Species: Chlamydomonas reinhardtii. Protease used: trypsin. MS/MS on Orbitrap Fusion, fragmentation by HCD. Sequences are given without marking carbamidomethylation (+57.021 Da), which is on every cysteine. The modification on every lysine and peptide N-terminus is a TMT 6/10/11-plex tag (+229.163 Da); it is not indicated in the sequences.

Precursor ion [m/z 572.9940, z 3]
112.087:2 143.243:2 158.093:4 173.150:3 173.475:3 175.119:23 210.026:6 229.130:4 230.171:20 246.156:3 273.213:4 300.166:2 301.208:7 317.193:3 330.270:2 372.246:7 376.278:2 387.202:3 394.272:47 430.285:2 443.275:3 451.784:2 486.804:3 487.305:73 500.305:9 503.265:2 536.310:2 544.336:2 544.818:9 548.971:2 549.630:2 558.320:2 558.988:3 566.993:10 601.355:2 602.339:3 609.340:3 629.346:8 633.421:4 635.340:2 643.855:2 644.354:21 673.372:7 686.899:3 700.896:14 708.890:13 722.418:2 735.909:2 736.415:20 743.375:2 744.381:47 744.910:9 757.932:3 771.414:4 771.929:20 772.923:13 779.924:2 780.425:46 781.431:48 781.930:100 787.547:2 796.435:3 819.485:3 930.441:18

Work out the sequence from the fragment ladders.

Converting the precursor at m/z 572.9940 (3+) to neutral mass gives 1715.960 Da.

y-ion ladder, read starting at the C-terminus, from H2O plus a proton (19.018):
y1 175.119: +156.101 = R
y2 246.156: +71.037 = A
y3 317.193: +71.037 = A
The gap from the last y ion to the whole peptide (MH+) is 1399.77, which corresponds to unidentified residues

b ions: N-terminus first, starting mass one proton (1.007):
b1 301.208: +300.201 = A with the terminal +229.16
b2 372.246: +71.038 = A
b3 500.305: +128.059 = Q
b4 629.346: +129.041 = E
b5 744.381: +115.035 = D
b(n) 930.441: +186.060 = perhaps W, or A + D, or E + G (order unknown)

The complement of y 317.193 lies 470.34 from b 930.441: perhaps K(+229.16) + L/I (order unknown)

So far the sequence reads AAQED[gap 186.060][gap 470.34]AAR, with masses in place of the unread parts.

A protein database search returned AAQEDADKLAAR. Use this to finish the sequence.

186.060: AD, 186.064 by calculation
470.34: K[+229.1629]L, 470.342 by calculation
Total: 1715.957 Da calculated, 1715.960 Da from the precursor.

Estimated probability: 99%
Interpreted peaks:
ion	m/z
Imm-R-NH3	112.09
y1-NH3	158.09
y1	175.12
y2-NH3	229.13
tag ion	230.17
y2	246.16
a1	273.21
y3-NH3	300.17
b1	301.21
y3	317.19
b2	372.25
y5++	394.27
y6-NH3++	443.28
y6++	451.78
y7++	487.31
b3	500.31
y8-NH3++	536.31
y8++	544.82
precursor-H2O+++	566.99
a4	601.36
y9++	609.34
b4	629.35
b8++	644.35
y10++	673.37
b9++	700.90
y11++	708.89
b10++	736.42
b5	744.38
b11++	771.93
b7	930.44